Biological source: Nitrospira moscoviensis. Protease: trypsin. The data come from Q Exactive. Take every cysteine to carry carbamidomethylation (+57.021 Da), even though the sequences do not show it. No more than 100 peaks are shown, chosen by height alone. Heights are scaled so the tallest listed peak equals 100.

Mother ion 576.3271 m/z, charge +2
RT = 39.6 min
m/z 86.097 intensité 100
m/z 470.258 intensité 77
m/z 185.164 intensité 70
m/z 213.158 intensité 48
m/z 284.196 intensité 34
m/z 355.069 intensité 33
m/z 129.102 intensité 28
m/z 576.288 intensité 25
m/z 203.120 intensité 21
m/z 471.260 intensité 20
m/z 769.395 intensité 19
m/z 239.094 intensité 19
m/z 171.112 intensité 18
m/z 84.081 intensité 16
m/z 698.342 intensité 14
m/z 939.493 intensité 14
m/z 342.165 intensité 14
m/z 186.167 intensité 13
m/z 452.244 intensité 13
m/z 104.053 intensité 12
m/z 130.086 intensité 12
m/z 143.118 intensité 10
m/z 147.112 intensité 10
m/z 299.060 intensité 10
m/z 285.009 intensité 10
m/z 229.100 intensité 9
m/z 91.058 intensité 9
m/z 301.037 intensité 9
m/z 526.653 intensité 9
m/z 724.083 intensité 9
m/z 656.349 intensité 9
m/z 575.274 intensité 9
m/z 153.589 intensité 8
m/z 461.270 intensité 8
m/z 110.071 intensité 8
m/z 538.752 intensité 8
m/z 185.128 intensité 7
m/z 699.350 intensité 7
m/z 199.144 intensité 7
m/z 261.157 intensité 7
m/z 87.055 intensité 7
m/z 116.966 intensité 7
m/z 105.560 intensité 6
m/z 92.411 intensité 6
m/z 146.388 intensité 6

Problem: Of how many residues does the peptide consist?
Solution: Length: 11 residues.

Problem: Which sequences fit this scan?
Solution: VIAVAPMPPEK
Reliability: 99%
Not ruled out: none

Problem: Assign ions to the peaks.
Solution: L/I immonium = 86.10; y4 = 470.26; a2 = 185.16; b2 = 213.16; b3 = 284.20; y1-H2O = 129.10; y4 iso1 = 471.26; int. AV = 171.11; K-NH3 immonium = 84.08; y9 = 939.49; a2 iso1 = 186.17; y4-H2O = 452.24; M immonium = 104.05; y1-NH3 = 130.09; int. AV-CO = 143.12; y1 = 147.11; int. PM = 229.10; int. IA = 185.13

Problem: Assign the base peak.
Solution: That peak, m/z 86.097, is L/I immonium: the immonium ion of leucine or isoleucine.

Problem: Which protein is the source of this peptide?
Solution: Alternative thymidylate synthase-like protein (NITMOv2_4862, A0A0K2GJU8), residues 10 to 20.

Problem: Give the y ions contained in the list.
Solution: y1, y4 and y9.

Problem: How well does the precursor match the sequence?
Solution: A theoretical m/z of 576.3283 puts the error at -2.1 ppm.